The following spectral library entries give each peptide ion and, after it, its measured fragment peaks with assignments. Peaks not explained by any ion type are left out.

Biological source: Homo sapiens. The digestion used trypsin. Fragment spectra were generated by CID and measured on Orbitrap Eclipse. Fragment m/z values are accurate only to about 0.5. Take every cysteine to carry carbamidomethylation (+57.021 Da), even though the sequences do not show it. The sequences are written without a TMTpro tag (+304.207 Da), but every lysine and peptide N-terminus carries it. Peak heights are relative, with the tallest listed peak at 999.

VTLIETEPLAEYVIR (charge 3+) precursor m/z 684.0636
430.8 158 b5^2
481.0 688 y8^2
536.9 999 b7-H2O^2
545.7 151 b7^2 or y9^2
550.3 90 y4
660.4 60 y11^2
661.3 63 y5-H2O
662.3 174 y5-NH3
731.5 147 b4
732.5 54 b4 M+1
750.5 167 y6
751.5 69 y6 M+1
832.6 86 b12^2
860.5 153 b5
861.5 71 b5 M+1
882.1 248 b13^2
938.6 145 b14^2
960.5 812 y8
1090.6 267 b7
1091.5 126 b7 M+1
Confidence: 99%

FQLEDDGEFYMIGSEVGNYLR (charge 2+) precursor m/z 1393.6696
452.2 129 b1
580.4 172 b2
622.3 111 y5
693.4 146 b3
721.4 153 y6
822.5 263 b4
937.5 614 b5 or y8
994.5 736 y9
995.5 402 y9 M+1
1052.5 890 b6
1053.5 587 b6 M+1
1107.6 272 y10
1108.6 212 y10 M+1
1109.6 222 b7
1238.6 777 y11 or b8
1357.6 120 a9
1548.8 556 y13
1549.8 545 y13 M+1
1651.8 83 a11
1679.8 376 b11
1680.8 258 b11 M+1
1734.8 999 y15
1735.8 986 y15 M+1
1792.9 456 b12
1793.8 461 b12 M+1
1849.8 499 y16
1964.8 163 y17
Confidence: 99%